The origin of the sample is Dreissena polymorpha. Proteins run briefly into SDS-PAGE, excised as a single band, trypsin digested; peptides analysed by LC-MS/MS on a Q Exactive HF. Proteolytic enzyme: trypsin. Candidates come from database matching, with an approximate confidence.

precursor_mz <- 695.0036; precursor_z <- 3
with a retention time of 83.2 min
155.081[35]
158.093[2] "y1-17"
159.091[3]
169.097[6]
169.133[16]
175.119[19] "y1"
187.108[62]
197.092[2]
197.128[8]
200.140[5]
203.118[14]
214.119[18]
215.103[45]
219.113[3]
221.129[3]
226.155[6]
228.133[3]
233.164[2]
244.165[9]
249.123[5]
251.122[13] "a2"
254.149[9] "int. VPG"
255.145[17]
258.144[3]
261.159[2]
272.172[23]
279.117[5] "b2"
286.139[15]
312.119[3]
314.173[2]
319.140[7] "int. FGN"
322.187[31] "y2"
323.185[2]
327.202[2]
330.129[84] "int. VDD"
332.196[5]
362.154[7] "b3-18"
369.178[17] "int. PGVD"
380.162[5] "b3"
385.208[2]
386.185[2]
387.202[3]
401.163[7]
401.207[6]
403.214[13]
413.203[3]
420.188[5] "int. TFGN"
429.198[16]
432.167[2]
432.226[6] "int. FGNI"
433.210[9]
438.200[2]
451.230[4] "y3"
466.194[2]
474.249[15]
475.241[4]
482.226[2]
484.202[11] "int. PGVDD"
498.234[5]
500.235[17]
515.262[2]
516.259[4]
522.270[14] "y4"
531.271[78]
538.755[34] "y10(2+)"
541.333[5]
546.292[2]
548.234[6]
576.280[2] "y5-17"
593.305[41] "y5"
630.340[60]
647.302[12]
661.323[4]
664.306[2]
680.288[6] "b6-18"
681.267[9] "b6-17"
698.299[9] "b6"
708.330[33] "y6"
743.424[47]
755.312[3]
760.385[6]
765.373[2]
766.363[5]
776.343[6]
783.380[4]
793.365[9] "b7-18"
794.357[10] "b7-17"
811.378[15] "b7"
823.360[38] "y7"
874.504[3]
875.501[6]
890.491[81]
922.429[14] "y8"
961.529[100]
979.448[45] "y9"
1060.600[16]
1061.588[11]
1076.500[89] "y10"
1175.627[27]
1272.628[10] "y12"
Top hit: FMTFGNIPVPGVDDAAEFR
Confidence: confident, 99%
Not ruled out: none found
Precursor error: +0.4 ppm
Explained intensity: 40%
Cleavages seen: 14 of 18
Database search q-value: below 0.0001
Measured neutral mass: 2081.989 Da
Residues whose order the peaks leave open: F1-M2, F4-N6, P8-V9